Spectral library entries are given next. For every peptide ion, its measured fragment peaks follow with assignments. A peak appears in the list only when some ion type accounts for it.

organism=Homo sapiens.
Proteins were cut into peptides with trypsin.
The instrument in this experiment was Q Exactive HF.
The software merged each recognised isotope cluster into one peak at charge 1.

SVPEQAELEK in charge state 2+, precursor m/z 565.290
mz:147.113 rel:34 annotation:y1
mz:159.113 rel:100 annotation:a2
mz:187.108 rel:22 annotation:b2
mz:199.108 rel:41 annotation:internal PE-CO
mz:227.103 rel:42 annotation:internal PE
mz:243.133 rel:14 annotation:internal EL
mz:276.157 rel:12 annotation:y2
mz:355.162 rel:26 annotation:internal PEQ
mz:389.238 rel:13 annotation:y3
mz:518.284 rel:14 annotation:y4
mz:555.240 rel:31 annotation:internal PEQAE
mz:556.786 rel:13 annotation:parent-NH3++
mz:589.318 rel:22 annotation:y5
mz:700.348 rel:14 annotation:y6-NH3
mz:717.372 rel:40 annotation:y6
mz:846.420 rel:72 annotation:y7
mz:943.469 rel:82 annotation:y8
Posterior probability: 99%